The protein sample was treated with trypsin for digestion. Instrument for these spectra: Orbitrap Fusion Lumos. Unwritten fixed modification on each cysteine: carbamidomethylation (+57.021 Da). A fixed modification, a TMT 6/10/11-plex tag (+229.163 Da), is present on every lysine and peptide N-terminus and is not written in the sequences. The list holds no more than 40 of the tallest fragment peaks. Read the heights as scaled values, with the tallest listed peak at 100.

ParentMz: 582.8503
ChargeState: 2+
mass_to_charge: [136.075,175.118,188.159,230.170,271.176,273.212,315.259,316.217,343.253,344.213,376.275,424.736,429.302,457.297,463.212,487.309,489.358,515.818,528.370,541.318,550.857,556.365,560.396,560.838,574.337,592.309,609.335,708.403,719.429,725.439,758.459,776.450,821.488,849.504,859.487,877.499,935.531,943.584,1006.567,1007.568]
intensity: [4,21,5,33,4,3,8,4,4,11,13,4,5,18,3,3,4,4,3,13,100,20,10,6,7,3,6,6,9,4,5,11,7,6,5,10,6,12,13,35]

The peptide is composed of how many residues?
The peptide has 8 residues.

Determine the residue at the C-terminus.
R, that is, arginine.

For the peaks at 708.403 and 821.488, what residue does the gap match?
The gap comes to 113.085. The residue that fits is leucine or isoleucine (L/I), residue mass 113.084.

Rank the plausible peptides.
1. NLVYGTIR	0.99

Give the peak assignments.
136.075 (imm. Y), 175.118 (y1), 230.170 (tag ion), 271.176 (y2-NH3), 316.217 (a1), 344.213 (b1), 429.302 (a2), 457.297 (b2), 528.370 (a3), 556.365 (b3), 574.337 (precursor-NH3++), 592.309 (y5-NH3), 609.335 (y5), 708.403 (y6), 719.429 (b4), 776.450 (b5), 821.488 (y7), 849.504 (a6), 859.487 (b6-H2O), 877.499 (b6)

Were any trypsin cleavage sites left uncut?
The peptide contains none.

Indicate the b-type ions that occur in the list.
b1, b2, b3, b4, b5 and b6.

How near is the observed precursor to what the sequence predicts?
Calculated m/z: 582.8506; error: -0.4 ppm.